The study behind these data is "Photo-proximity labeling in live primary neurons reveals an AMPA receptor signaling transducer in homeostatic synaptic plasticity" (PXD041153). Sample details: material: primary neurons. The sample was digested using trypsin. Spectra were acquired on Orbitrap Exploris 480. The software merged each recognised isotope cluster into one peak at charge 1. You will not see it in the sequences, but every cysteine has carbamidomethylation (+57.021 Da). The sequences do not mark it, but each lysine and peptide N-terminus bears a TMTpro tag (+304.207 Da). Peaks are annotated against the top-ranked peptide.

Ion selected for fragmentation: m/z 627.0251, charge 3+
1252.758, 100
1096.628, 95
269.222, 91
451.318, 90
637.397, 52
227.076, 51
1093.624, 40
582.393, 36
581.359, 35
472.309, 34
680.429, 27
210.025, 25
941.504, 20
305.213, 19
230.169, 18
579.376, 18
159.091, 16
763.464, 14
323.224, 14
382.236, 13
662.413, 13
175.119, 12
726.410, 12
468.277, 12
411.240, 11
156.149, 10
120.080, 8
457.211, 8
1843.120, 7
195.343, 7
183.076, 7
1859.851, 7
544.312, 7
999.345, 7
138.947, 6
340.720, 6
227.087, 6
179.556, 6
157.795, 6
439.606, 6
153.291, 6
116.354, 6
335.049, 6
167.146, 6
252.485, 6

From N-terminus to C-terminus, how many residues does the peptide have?
10 residues.

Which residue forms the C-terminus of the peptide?
Lysine, written K.

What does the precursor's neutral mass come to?
First m/z − 1.00728, then × 3: 1878.053 Da.

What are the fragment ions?
305.21 → intact tag
451.32 → y1
468.28 → b1
579.38 → y2
581.36 → b2
662.41 → b3-H2O
680.43 → b3
726.41 → y3
763.46 → b4-H2O
941.50 → b5

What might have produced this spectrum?
YIVTCVIM(+15.99)QK
Confidence in the match: almost certain

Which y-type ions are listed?
y1, y2 and y3.

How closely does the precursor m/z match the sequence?
Computed m/z 627.0274, giving -3.7 ppm error.

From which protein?
Dynein light chain Tctex-type 1 (Dynlt1, Q9Z336), residues 63 to 72.